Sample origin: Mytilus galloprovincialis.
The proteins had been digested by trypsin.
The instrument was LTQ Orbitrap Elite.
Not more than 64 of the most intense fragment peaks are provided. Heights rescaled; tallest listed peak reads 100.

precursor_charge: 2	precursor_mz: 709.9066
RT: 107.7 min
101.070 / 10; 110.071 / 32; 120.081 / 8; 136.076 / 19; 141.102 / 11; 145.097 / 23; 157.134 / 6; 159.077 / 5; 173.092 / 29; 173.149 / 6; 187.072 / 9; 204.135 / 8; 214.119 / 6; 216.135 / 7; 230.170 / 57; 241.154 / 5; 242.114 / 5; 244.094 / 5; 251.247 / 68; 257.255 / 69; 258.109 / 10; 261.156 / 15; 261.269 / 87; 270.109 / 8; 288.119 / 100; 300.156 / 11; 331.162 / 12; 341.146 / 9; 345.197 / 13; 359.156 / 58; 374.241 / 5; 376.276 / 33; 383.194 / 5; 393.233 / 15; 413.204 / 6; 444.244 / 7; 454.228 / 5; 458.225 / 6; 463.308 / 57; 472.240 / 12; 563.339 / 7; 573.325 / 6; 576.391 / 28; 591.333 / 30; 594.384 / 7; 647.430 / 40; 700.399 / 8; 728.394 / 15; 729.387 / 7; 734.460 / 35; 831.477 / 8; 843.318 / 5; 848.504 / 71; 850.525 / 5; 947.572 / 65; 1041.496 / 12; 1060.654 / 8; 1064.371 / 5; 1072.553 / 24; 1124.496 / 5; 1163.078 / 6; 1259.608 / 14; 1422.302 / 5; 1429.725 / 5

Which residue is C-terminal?
Lysine, K.

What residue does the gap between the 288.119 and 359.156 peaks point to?
The difference is 71.037, which corresponds to alanine (A), residue mass 71.037.

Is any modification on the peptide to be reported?
Yes, as follows: a TMT 6/10/11-plex tag on K12.

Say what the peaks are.
y1 +K[+229.1629] = 376.276, y2 +S = 463.308, y3 +L = 576.391, y4 +A = 647.430, y5 +S = 734.460, y6 +N = 848.504, y7 +V = 947.572, y8 +I = 1060.654, b2 +TA = 173.092, b3 +D = 288.119, b4 +A = 359.156, b5 +I = 472.240, y6-NH3 = 831.477, b3-H2O = 270.109, b4-H2O = 341.146, b5-H2O = 454.228, a2 = 145.097, a4 = 331.162, a5 = 444.244, int SA = 159.077, int AD = 187.072, int VN = 214.119, int ADA = 258.109, int DAI = 300.156, whole tag = 230.170

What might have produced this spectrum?
1. TADAIVNSALSK[+229.1629], probability 99%

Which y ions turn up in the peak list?
y1, y2, y3, y4, y5, y6, y7 and y8.